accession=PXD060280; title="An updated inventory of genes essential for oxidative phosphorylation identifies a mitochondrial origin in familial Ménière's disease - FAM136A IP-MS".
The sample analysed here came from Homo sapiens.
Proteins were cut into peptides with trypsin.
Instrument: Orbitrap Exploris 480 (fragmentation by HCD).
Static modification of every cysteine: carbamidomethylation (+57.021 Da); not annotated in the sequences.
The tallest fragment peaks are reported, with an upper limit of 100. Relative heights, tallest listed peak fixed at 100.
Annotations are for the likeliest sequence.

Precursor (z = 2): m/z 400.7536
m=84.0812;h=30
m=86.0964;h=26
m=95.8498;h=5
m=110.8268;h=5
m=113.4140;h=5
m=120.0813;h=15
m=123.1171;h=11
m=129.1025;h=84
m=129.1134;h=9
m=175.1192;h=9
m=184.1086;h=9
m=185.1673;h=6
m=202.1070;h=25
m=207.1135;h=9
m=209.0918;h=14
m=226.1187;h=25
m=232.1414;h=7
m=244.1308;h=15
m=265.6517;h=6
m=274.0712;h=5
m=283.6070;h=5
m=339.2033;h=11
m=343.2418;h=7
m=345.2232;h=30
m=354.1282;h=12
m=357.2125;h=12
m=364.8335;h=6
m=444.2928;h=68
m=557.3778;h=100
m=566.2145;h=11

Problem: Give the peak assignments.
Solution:
175.12 y1 +R
232.14 y2 +G
345.22 y3 +I
444.29 y4 +V
557.38 y5 +L
343.24 y6(2+) +K
244.13 b2 +DK
357.21 b3 +L
226.12 b2-H2O
339.20 b3-H2O
84.08 imm(K-NH3)
86.10 imm(L/I)
129.11 imm(R)

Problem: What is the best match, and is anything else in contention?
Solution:
#1 DKLVIGR - high

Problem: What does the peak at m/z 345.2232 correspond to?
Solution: m/z 345.2232 is assigned as y3, that is, the last 3 residues (IGR), charge 1+.

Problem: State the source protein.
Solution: Small ribosomal subunit protein bS1m (MRPS28, Q9Y2Q9), residues 97 to 103.

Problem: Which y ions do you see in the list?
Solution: y1, y2, y3, y4, y5 and y6.

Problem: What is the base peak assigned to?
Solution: m/z 557.3778, ion y5, the last 5 residues (LVIGR), charge 1+.